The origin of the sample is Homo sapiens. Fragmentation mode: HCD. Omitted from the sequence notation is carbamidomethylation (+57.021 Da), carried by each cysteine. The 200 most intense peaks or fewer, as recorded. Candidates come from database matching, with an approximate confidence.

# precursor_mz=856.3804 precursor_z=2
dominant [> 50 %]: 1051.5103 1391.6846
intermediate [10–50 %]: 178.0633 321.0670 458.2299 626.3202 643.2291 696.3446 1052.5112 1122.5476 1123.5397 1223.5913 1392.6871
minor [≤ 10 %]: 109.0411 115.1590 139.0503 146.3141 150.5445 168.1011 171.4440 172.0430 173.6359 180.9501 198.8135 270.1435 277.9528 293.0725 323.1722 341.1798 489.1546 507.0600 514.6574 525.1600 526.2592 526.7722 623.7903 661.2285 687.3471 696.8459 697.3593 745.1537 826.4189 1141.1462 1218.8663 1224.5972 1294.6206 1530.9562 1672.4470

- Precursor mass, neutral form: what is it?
  By the relation M = (m/z − 1.00728) × 2, M is 1710.746 Da.

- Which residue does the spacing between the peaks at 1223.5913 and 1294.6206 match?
  Observed difference: 71.0293. Matching residue: alanine (A). Residue mass: 71.0371.

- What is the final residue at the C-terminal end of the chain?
  R (arginine).

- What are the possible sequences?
  CCPATAPQEAPAPEGR (confidence 99%)

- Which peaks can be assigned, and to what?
  1051.5103 y10, 1391.6846 y14, 1052.5112 y10 13C, 321.0670 b2, 1392.6871 y14 13C, 696.3446 y14^2+, 1122.5476 y11, 1223.5913 y12, 626.3202 y6, 643.2291 b6-H2O, 458.2299 y4, 293.0725 a2, 696.8459 y14^2+ 13C, 341.1798 internal PATA, 1294.6206 y13, 697.3593 y7, 526.2592 y10^2+, 489.1546 b4, 1224.5972 y12 13C, 270.1435 internal PAT

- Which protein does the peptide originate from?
  Zinc finger protein 428 (ZNF428, Q96B54), residues 114 to 129.

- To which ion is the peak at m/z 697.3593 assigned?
  m/z: 697.3593 | Ion: y7 | Description: the last 7 residues (APAPEGR), charge 1+